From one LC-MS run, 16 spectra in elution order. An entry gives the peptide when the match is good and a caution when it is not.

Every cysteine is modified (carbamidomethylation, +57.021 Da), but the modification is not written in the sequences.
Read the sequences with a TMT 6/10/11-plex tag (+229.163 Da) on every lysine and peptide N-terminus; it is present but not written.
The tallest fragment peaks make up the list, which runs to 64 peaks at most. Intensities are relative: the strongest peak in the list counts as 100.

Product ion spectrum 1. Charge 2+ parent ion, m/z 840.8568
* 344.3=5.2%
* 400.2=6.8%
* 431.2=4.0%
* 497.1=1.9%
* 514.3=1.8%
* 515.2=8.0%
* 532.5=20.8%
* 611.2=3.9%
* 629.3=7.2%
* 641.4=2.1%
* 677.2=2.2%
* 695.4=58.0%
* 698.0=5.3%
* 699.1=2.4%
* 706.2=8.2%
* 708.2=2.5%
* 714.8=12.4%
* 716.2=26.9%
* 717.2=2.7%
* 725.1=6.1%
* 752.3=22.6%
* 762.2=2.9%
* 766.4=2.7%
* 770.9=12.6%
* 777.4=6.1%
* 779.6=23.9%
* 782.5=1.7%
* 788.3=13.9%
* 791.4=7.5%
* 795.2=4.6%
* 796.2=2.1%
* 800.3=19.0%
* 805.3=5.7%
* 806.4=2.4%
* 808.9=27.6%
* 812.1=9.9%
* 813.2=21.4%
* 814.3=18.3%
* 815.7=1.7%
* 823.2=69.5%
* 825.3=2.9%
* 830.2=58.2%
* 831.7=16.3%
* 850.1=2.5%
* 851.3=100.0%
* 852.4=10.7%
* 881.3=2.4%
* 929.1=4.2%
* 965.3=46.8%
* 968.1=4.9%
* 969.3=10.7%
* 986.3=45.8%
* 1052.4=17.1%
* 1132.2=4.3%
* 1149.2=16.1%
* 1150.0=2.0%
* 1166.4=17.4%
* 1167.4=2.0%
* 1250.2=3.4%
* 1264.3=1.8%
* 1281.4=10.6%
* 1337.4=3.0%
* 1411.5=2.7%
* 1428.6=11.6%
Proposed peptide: NSTYGVNSNDM[Oxidation]M[Oxidation]S [0.99]
Protein match: Exportin-7 (XPO7, Q9UIA9)
Fragment assignments: 344.3 is b1, 400.2 is y3, 431.2 is b2, 497.1 is y4-H2O, 514.3 is b3-H2O, 515.2 is y4 or b3-NH3, 532.5 is b3, 611.2 is y5-H2O, 629.3 is y5, 677.2 is b4-H2O, 695.4 is b4, 698.0 is y6-H2O, 716.2 is y6, 717.2 is y6 isotope, 752.3 is b5, 812.1 is y7-H2O, 813.2 is y7-NH3, 830.2 is y7, 831.7 is parent-H2O++, 851.3 is b6, 852.4 is b6 isotope, 929.1 is y8, 965.3 is b7, 969.3 is y9-NH3, 986.3 is y9, 1052.4 is b8, 1132.2 is y10-NH3, 1149.2 is y10, 1150.0 is y10 isotope, 1166.4 is b9, 1167.4 is b9 isotope, 1250.2 is y11, 1281.4 is b10, 1337.4 is y12, 1411.5 is b11-NH3, 1428.6 is b11

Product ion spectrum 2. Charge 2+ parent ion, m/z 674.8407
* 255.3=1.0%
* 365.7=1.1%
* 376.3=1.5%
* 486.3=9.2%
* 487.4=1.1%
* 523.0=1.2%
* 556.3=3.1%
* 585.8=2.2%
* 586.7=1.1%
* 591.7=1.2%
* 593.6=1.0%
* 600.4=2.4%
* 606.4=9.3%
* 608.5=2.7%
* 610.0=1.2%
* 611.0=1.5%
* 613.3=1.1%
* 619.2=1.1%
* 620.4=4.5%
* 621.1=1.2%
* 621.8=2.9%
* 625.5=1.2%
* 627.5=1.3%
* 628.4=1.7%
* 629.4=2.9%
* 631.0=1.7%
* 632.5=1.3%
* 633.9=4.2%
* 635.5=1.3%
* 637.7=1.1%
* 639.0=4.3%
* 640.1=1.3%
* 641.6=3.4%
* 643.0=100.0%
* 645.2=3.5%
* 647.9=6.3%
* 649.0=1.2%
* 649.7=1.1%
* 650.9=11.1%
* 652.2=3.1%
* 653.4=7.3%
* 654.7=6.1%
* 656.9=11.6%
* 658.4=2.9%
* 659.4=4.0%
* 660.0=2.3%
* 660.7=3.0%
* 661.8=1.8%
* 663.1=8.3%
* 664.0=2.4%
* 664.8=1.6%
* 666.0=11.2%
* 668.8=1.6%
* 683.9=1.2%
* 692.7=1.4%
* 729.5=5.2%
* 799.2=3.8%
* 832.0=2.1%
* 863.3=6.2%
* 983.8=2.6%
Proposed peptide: M[Oxidation]GADQDTIPR [0.60]
Fragment assignments: 486.3 is y4, 620.4 is b4, 666.0 is parent-H2O++, 729.5 is y6, 863.3 is b6

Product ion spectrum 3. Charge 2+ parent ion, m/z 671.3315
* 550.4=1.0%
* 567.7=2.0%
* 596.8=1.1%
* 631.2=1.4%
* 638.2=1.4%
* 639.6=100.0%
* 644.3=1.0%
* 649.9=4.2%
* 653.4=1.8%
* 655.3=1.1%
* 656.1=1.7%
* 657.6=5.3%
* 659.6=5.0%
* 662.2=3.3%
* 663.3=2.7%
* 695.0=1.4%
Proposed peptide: AGM[Oxidation]YQGQWR [0.60]
Fragment assignments: 662.2 is parent-H2O++

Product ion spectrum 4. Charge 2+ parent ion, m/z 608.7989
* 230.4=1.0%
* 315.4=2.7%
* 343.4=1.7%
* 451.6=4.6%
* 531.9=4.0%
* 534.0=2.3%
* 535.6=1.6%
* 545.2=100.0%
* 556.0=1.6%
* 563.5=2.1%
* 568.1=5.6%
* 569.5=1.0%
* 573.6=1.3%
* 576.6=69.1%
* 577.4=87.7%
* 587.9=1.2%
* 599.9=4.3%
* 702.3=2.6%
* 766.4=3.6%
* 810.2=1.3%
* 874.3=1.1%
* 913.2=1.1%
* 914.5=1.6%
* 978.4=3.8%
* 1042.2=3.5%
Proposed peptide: IM[Oxidation]M[Oxidation]EFER [0.90]
Protein match: Charged multivesicular body protein 2a (CHMP2A, O43633)
Fragment assignments: 315.4 is a1, 599.9 is parent-H2O++, 766.4 is b4, 1042.2 is b6

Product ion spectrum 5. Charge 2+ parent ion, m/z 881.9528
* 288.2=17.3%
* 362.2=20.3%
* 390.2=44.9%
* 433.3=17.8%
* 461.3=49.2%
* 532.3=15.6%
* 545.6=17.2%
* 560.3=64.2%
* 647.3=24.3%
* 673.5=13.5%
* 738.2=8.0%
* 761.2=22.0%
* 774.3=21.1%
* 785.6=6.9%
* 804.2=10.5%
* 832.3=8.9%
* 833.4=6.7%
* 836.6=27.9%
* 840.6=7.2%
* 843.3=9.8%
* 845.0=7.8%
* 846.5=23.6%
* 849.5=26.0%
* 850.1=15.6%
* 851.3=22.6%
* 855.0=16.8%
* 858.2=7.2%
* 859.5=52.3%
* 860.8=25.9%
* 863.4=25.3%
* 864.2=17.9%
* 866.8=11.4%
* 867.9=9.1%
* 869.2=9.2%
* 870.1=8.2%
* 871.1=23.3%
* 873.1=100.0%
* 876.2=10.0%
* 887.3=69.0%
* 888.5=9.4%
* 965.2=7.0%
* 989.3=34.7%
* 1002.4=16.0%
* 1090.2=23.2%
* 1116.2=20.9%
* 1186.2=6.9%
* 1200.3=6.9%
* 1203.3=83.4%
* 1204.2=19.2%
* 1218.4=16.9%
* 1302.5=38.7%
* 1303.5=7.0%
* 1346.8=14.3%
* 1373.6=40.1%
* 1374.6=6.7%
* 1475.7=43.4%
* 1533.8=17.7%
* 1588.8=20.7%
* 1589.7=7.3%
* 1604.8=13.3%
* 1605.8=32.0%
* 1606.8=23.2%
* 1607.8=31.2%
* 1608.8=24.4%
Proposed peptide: CAVSNDLTQQEIR [0.99]
Protein match: Kinase suppressor of Ras 1 (KSR1, Q8IVT5)
Fragment assignments: 288.2 is y2, 362.2 is a1, 390.2 is b1, 433.3 is a2, 461.3 is b2, 532.3 is a3, 560.3 is b3, 647.3 is b4, 673.5 is y5, 761.2 is b5, 774.3 is y6, 858.2 is b6-H2O, 873.1 is parent-H2O++, 876.2 is b6, 887.3 is y7, 888.5 is y7 isotope, 989.3 is b7, 1002.4 is y8, 1090.2 is b8, 1116.2 is y9, 1200.3 is b9-H2O, 1203.3 is y10, 1204.2 is y10 isotope, 1218.4 is b9, 1302.5 is y11, 1303.5 is y11 isotope, 1346.8 is b10, 1373.6 is y12, 1374.6 is y12 isotope, 1475.7 is b11, 1588.8 is b12, 1589.7 is b12 isotope

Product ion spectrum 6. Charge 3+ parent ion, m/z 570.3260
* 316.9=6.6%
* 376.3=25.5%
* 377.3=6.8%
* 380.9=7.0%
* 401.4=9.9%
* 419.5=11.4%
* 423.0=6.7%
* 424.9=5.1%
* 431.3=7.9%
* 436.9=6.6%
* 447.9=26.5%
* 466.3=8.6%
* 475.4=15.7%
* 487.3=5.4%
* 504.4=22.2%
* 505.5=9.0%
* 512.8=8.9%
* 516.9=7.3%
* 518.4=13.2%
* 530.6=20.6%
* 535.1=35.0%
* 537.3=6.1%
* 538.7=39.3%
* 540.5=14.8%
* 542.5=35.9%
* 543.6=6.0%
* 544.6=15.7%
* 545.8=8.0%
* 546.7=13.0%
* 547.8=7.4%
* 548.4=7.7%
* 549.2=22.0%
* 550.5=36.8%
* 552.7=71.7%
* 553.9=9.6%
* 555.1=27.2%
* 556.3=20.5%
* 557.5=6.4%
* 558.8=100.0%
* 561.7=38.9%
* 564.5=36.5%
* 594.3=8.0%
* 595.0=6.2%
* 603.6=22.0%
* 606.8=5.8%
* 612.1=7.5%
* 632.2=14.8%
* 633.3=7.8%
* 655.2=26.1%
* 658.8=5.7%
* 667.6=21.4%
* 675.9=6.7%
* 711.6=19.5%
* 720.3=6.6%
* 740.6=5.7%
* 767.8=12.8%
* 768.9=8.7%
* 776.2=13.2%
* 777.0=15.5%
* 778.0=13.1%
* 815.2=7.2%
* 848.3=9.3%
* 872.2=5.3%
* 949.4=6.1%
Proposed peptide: VLDYQTQQQK [0.90]
Protein match: Peroxisomal acyl-coenzyme A oxidase 2 (ACOX2, Q99424)
Fragment assignments: 376.3 is y1, 377.3 is y1 isotope, 424.9 is b5++, 431.3 is y5++, 466.3 is b6-H2O++, 475.4 is b6++, 504.4 is y2, 505.5 is y2 isotope, 530.6 is b7-H2O++, 564.5 is parent-H2O+++, 603.6 is b8++, 632.2 is y3, 633.3 is y3 isotope, 667.6 is b9++

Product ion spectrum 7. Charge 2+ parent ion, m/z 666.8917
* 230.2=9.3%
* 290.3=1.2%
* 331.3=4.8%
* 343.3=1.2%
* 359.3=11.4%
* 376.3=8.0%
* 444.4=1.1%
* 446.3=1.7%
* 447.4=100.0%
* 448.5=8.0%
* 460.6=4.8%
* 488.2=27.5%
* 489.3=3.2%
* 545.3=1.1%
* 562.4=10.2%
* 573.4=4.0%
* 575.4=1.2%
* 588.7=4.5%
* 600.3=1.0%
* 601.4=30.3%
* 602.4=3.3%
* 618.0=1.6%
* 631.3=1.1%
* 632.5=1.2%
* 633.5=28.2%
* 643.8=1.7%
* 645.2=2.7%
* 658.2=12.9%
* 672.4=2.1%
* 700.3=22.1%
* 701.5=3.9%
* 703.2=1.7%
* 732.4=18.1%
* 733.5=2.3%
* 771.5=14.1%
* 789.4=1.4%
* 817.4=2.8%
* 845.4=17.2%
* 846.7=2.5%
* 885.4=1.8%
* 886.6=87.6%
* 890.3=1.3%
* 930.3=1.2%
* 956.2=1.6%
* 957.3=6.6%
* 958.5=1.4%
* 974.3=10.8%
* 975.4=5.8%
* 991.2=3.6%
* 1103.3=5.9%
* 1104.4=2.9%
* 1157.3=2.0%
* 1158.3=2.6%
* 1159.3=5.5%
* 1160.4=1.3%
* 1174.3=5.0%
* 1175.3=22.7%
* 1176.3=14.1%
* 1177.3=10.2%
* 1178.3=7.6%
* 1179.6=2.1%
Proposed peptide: EELVADAK [0.99]
Protein match: Neurofilament medium polypeptide (NEFM, P07197)
Fragment assignments: 331.3 is a1, 359.3 is b1, 376.3 is y1, 447.4 is y2, 448.5 is y2 isotope, 488.2 is b2, 489.3 is b2 isotope, 562.4 is y3, 573.4 is a3, 601.4 is b3, 602.4 is b3 isotope, 633.5 is y4, 658.2 is parent-H2O++, 672.4 is a4, 700.3 is b4, 701.5 is b4 isotope, 732.4 is y5, 733.5 is y5 isotope, 771.5 is b5, 845.4 is y6, 886.6 is b6, 974.3 is y7, 975.4 is y7 isotope

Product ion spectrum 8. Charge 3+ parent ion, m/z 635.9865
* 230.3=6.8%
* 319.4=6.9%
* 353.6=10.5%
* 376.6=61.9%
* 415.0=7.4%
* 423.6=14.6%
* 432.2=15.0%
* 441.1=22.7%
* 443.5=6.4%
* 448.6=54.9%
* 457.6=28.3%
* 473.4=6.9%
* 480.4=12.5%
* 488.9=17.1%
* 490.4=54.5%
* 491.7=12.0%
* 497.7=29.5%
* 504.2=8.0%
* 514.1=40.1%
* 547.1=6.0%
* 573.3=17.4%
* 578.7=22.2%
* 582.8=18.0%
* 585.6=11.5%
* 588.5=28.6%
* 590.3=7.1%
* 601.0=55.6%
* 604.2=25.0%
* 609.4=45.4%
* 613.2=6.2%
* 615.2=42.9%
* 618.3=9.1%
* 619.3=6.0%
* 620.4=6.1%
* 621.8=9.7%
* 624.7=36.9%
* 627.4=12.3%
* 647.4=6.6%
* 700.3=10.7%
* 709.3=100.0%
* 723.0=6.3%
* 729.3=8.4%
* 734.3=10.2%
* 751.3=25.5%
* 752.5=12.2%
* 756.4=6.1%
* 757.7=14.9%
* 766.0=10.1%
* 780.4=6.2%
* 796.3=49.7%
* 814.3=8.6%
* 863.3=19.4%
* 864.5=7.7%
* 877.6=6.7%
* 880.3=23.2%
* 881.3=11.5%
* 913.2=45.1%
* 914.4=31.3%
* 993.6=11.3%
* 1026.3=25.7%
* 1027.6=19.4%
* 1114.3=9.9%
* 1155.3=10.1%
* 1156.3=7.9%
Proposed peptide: SSYCSVIENM[Oxidation]NK [0.99]
Protein match: Ankycorbin (RAI14, Q9P0K7)
Fragment assignments: 457.6 is b6++, 490.4 is y2, 497.7 is y6++, 514.1 is b7++, 547.1 is y7++, 578.7 is b8++, 590.3 is y8++, 734.3 is y4-NH3, 751.3 is y4, 766.0 is b11++, 796.3 is b5-H2O, 814.3 is b5, 863.3 is y5-NH3, 880.3 is y5, 881.3 is y5 isotope, 913.2 is b6, 1026.3 is b7, 1155.3 is b8, 1156.3 is b8 isotope

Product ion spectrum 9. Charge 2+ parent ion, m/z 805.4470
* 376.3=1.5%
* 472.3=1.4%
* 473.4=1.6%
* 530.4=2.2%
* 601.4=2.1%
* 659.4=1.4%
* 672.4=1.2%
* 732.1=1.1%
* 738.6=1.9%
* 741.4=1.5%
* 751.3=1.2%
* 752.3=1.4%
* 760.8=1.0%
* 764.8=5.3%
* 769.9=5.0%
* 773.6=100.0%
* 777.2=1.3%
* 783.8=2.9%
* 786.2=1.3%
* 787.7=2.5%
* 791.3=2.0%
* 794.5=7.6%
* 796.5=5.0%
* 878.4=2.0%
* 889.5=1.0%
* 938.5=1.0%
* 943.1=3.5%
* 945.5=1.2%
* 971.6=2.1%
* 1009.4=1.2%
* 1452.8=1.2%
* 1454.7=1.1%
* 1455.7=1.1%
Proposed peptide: LEEANSM[Oxidation]LTK [0.90]
Protein match: Rho-associated protein kinase 1 (ROCK1, Q13464)
Fragment assignments: 472.3 is b2, 601.4 is b3, 672.4 is b4, 796.5 is parent-H2O++

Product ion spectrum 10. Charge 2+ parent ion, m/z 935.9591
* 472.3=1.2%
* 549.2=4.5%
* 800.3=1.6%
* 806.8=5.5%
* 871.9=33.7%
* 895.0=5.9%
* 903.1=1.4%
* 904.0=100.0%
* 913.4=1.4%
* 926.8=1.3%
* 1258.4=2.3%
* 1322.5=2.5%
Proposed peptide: IESIQLM[Oxidation]M[Oxidation]DSETGR [0.90]
Protein match: RNA-binding protein 39 (RBM39, Q14498)
Fragment assignments: 549.2 is y5, 800.3 is b5, 913.4 is b6, 1322.5 is b9

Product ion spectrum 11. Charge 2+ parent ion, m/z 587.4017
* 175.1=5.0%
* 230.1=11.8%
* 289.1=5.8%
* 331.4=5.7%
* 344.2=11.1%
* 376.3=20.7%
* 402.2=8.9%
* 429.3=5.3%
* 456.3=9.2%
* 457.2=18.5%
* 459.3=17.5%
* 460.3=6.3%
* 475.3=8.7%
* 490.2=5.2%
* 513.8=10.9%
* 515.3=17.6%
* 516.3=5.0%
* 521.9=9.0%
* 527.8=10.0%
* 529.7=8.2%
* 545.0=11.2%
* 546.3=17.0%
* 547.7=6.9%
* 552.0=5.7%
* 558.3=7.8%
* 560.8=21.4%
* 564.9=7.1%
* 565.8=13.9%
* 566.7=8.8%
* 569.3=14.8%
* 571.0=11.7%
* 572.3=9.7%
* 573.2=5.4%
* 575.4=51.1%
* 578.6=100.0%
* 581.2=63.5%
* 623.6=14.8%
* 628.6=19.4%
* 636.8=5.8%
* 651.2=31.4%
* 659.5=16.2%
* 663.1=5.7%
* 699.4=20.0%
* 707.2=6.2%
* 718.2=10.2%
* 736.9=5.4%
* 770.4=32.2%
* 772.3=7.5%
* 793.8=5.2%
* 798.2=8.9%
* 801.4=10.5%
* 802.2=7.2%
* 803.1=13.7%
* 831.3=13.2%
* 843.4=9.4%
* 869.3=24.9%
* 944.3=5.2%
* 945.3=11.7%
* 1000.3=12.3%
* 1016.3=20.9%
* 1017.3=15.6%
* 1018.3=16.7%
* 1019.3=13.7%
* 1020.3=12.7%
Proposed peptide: TALLAVK [0.99]
Protein match: Centromere protein I (CENPI, Q92674)
Fragment assignments: 331.4 is b1, 376.3 is y1, 402.2 is b2, 475.3 is y2, 515.3 is b3, 516.3 is b3 isotope, 546.3 is y3, 578.6 is parent-H2O++, 659.5 is y4, 699.4 is b5, 772.3 is y5, 843.4 is y6

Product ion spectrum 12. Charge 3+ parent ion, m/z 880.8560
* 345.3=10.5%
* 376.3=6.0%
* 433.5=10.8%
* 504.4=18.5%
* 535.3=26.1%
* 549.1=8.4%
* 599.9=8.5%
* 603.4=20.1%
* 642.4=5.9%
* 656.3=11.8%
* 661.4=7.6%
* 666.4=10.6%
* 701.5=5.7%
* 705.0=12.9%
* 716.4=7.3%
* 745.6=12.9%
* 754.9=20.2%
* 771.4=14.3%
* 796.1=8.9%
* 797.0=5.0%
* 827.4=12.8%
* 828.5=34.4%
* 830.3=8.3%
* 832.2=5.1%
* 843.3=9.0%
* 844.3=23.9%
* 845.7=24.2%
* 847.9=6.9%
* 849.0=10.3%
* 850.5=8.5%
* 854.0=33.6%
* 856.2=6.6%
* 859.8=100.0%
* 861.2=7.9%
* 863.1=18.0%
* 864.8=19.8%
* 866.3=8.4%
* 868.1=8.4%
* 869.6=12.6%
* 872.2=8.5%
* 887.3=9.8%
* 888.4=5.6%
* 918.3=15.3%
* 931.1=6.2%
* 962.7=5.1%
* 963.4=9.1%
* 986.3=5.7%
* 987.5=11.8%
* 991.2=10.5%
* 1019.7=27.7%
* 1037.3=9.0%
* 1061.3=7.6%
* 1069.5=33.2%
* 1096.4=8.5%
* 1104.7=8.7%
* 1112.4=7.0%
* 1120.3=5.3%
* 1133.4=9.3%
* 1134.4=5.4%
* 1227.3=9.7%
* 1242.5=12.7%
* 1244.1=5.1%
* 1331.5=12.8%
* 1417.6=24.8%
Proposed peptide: QKQPGVGPASVM[Oxidation]VGNLVAGK [0.99]
Protein match: Disco-interacting protein 2 homolog B (DIP2B, Q9P265)
Fragment assignments: 376.3 is y1, 433.5 is y2, 504.4 is y3, 549.1 is b6++, 603.4 is y4, 661.4 is b9++, 705.0 is b10++, 716.4 is y5, 745.6 is b11-H2O++, 754.9 is b11++, 869.6 is y7-H2O, 963.4 is b15++ or y18++, 1019.7 is b16++, 1069.5 is b17++, 1104.7 is b18++, 1133.4 is b19++ or y19-H2O++

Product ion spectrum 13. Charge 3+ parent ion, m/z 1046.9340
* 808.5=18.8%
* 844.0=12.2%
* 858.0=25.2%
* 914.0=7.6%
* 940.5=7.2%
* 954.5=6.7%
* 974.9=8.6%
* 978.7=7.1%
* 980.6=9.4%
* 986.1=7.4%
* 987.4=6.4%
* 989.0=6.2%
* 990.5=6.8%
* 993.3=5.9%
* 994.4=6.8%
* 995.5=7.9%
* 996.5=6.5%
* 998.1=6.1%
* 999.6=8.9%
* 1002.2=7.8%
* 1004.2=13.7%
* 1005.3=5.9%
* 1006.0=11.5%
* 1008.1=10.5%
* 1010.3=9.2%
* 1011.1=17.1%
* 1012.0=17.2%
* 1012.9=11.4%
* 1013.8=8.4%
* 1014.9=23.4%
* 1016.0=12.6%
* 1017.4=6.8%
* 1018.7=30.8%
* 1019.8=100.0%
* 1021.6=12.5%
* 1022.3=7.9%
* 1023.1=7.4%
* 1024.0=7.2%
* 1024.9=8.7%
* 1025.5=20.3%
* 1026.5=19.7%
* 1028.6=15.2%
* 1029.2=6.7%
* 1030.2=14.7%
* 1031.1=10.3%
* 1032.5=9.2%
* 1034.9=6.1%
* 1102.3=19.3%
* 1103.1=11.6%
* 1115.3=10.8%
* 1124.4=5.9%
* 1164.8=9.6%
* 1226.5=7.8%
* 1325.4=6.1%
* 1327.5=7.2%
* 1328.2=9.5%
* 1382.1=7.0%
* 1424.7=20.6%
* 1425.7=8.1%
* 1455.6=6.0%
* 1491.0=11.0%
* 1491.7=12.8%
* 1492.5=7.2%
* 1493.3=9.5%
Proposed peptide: AEAEKDGVKVPTTLAEYCIK [0.99]
Protein match: Ubiquitin-conjugating enzyme E2 R2 (UBE2R2, Q712K3)
Fragment assignments: 808.5 is b9++, 858.0 is b10++, 987.4 is b5, 990.5 is y13++, 995.5 is y6-NH3, 1018.7 is y14++, 1226.5 is y8, 1382.1 is b19++, 1424.7 is y10, 1425.7 is y10 isotope

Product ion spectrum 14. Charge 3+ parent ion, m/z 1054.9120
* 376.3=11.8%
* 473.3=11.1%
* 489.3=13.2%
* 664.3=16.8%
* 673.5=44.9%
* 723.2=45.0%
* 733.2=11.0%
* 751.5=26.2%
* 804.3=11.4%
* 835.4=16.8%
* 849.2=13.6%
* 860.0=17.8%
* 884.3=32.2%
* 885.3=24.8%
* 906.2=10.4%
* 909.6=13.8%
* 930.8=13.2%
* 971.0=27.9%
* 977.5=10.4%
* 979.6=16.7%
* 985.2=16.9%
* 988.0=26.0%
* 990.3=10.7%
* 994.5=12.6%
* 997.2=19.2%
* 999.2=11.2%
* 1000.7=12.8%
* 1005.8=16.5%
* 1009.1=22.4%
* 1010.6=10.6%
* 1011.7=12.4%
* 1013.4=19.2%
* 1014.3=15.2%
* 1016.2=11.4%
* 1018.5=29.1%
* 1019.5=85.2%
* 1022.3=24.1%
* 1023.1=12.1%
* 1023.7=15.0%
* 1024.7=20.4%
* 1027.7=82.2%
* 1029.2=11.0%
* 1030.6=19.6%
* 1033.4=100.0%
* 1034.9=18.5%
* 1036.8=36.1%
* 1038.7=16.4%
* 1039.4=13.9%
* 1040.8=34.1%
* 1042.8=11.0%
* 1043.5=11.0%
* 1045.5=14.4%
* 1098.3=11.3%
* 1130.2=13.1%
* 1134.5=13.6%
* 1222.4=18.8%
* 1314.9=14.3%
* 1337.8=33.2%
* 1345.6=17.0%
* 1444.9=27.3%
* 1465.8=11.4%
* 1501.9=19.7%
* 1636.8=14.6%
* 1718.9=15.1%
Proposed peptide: TKLESLSQVGPVNENVM[Oxidation]EEDLK [0.99]
Protein match: Zinc finger protein 638 (ZNF638, Q14966)
Fragment assignments: 376.3 is y1, 489.3 is y2, 673.5 is b8++, 723.2 is b9++, 733.2 is y4, 751.5 is b10++, 860.0 is y13++, 909.6 is y14++, 971.0 is b14++, 1019.5 is b15-H2O++ or b15-NH3++, 1027.7 is b15++, 1222.4 is y8, 1337.8 is b20++, 1345.6 is b8, 1444.9 is b9, 1465.8 is y10, 1501.9 is b10

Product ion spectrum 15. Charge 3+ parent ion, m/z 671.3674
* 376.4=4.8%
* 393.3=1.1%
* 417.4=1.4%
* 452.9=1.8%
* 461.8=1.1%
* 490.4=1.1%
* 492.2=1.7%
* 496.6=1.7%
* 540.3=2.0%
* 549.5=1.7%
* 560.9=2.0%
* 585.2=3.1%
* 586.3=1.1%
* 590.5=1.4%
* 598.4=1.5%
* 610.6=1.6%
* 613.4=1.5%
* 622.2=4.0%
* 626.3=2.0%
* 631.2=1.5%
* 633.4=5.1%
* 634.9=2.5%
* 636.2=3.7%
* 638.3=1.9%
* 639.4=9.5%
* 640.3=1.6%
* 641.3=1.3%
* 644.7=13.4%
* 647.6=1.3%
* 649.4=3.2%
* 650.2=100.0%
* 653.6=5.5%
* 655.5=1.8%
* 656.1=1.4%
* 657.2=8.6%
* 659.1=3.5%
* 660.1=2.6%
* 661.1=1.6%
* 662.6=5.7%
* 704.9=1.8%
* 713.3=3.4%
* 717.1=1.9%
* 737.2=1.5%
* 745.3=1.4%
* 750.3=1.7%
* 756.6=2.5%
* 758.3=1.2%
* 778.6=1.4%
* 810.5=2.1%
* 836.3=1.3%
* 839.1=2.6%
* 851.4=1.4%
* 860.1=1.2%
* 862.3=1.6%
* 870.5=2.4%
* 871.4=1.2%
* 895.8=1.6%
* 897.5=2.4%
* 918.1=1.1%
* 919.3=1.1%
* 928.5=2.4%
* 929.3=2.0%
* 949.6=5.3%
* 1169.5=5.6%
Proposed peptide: YFPLTASEVLSM[Oxidation]RPR [0.90]
Protein match: Ankyrin repeat and SAM domain-containing protein 1A (ANKS1A, Q92625)
Fragment assignments: 540.3 is b2, 810.5 is y14++

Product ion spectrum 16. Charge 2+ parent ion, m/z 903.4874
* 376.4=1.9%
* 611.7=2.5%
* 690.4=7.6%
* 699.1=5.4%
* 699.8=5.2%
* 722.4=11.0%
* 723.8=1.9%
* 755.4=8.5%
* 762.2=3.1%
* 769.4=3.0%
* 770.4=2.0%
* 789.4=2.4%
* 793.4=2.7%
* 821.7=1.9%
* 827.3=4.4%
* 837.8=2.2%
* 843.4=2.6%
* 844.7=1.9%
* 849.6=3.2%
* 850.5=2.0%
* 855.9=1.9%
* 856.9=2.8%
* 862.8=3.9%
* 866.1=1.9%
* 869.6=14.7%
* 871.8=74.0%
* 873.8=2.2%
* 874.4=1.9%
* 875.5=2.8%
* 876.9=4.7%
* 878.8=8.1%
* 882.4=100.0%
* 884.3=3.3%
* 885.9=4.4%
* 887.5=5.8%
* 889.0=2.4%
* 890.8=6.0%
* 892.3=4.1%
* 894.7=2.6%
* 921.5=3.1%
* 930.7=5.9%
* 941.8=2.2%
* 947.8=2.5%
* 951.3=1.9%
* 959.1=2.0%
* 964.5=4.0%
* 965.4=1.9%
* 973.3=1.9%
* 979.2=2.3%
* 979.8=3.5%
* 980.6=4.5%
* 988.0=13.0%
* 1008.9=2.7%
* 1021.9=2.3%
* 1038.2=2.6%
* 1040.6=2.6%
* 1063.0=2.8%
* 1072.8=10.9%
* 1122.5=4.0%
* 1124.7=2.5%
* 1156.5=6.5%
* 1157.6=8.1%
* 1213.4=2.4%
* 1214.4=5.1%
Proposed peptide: DM[Oxidation]TPYALPVIGEVR [0.45]
Fragment assignments: 690.4 is b4, 722.4 is y13-H2O++, 769.4 is y7, 882.4 is y8

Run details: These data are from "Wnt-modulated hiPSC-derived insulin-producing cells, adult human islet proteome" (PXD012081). Sample from Homo sapiens. The proteins underwent trypsin digestion. MS2 spectra: CID, acquired on Orbitrap Fusion. The fragment scans are low resolution (about ±0.5 m/z).